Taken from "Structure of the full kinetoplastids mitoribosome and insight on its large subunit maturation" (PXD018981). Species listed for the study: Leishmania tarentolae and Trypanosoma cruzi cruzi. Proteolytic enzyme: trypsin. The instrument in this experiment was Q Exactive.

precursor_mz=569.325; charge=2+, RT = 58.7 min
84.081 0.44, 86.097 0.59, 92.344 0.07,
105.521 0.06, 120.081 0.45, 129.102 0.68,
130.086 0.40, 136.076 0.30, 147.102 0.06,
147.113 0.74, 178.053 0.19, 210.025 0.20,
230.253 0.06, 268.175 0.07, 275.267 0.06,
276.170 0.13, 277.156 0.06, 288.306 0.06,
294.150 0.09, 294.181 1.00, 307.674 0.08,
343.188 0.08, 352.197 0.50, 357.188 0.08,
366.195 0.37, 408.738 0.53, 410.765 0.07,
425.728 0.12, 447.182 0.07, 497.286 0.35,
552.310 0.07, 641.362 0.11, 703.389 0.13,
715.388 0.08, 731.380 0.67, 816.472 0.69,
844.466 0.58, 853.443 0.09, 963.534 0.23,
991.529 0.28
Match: RKPDAYIFK 99%
Modified residues: none | Chemical formula: C54H84N14O13 | Matched intensity: 78% | Bond coverage: 5 of 8 | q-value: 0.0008 | Observed mass: 1136.635 Da
Peak labels:
84.081 0.44 imm(K-NH3), 86.097 0.59 imm(L/I), 92.344 0.07 ?,
105.521 0.06 ?, 120.081 0.45 imm(F), 129.102 0.68 y1-H2O,
130.086 0.40 y1-NH3, 136.076 0.30 imm(Y), 147.102 0.06 ?,
147.113 0.74 y1, 178.053 0.19 ?, 210.025 0.20 ?,
230.253 0.06 ?, 268.175 0.07 b2-NH3, 275.267 0.06 ?,
276.170 0.13 y2-H2O, 277.156 0.06 y2-NH3, 288.306 0.06 ?,
294.150 0.09 ?, 294.181 1.00 y2, 307.674 0.08 ?,
343.188 0.08 ?, 352.197 0.50 ?, 357.188 0.08 b6-H2O^2,
366.195 0.37 b6^2, 408.738 0.53 ?, 410.765 0.07 ?,
425.728 0.12 ?, 447.182 0.07 ?, 497.286 0.35 b4,
552.310 0.07 ?, 641.362 0.11 y5, 703.389 0.13 a6,
715.388 0.08 ?, 731.380 0.67 b6, 816.472 0.69 a7,
844.466 0.58 b7, 853.443 0.09 y7, 963.534 0.23 y8-H2O,
991.529 0.28 b8